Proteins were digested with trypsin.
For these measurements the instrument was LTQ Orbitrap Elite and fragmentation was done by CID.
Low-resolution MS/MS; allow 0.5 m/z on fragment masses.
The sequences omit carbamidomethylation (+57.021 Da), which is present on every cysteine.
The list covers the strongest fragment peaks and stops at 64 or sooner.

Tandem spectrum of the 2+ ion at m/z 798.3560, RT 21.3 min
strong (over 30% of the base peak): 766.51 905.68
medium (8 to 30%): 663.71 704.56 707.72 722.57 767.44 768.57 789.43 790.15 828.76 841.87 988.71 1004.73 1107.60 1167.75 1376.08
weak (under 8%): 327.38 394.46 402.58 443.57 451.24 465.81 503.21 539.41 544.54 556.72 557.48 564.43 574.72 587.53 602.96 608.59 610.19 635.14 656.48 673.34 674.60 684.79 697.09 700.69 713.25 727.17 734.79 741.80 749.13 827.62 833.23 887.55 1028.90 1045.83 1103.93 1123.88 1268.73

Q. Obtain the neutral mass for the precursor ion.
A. The calculation (m/z − 1.00728) × 2 returns 1594.697 Da.

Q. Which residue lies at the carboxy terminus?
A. R (arginine).

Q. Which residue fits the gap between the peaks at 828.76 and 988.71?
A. They sit 159.95 apart, and that matches cysteine (C) with carbamidomethylation (residue mass 160.03).

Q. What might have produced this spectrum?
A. NGGVTYVHCTAGM[Oxidation]GR (99%)

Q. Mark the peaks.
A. 608.59 = y6, 768.57 = y7, 905.68 = y8, 1004.73 = y9, 503.21 = y9^2, 1167.75 = y10, 1268.73 = y11, 635.14 = y11^2, 684.79 = y12^2, 713.25 = y13^2, 741.80 = y14^2, 828.76 = b8, 988.71 = b9, 887.55 = y8-H2O, 674.60 = b7-NH3, 564.43 = a6, 789.43 = parent-H2O^2

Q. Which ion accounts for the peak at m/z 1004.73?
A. m/z 1004.73, ion y9, the last 9 residues (VHCTAGMGR), charge 1+.

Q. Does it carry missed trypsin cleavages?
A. None were missed.